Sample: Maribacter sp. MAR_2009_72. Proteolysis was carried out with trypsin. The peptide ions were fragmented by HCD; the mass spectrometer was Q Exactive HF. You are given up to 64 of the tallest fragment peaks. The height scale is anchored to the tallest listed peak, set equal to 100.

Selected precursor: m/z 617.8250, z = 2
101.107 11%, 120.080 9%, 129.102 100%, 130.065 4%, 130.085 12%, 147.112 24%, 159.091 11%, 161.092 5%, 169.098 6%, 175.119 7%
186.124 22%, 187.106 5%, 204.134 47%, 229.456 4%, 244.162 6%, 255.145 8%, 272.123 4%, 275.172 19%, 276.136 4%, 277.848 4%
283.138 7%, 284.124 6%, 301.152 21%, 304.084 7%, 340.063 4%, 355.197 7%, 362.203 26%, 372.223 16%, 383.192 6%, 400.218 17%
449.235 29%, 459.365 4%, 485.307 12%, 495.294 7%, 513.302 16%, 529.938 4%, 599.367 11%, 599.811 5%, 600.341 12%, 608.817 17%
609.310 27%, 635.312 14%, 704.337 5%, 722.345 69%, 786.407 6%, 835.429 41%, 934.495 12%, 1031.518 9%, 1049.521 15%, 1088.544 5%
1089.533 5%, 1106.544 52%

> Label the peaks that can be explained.
101.107 [a1] | 129.102 [y1-H2O] | 130.085 [y1-NH3] | 147.112 [y1] | 159.091 [immonium W] | 169.098 [b2-NH3] | 186.124 [b2] | 187.106 [y2-NH3] | 204.134 [y2] | 272.123 [internal GDV] | 275.172 [y3] | 283.138 [b3-H2O] | 284.124 [b3-NH3] | 301.152 [b3] | 362.203 [y4] | 372.223 [a4] | 383.192 [b4-NH3] | 400.218 [b4] | 449.235 [y5] | 485.307 [a5] | 495.294 [b5-H2O] | 513.302 [b5] | 600.341 [b6] | 608.817 [parent-H2O^2] | 609.310 [parent-NH3^2] | 635.312 [y6] | 704.337 [y7-H2O] | 722.345 [y7] | 786.407 [b7] | 835.429 [y8] | 934.495 [y9] | 1031.518 [b10] | 1049.521 [y10] | 1088.544 [b11] | 1089.533 [y11-NH3] | 1106.544 [y11]

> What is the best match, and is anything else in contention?
KGDVISWSSAGK
ID confidence: confident, 99%

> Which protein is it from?
Small ribosomal subunit protein uS11 (rpsK, A0A1H4NCE1, Maribacter dokdonensis), residues 39 to 50; number of other genes with the same peptide: 1.

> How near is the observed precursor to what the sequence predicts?
theoretical_mz=617.8250; error=+0.1 ppm.

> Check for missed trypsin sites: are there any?
Missed cleavages: 1; C-terminal to K1.

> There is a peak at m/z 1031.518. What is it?
At m/z 1031.518 the ion is b10, which denotes the first 10 residues (KGDVISWSSA), charge 1+.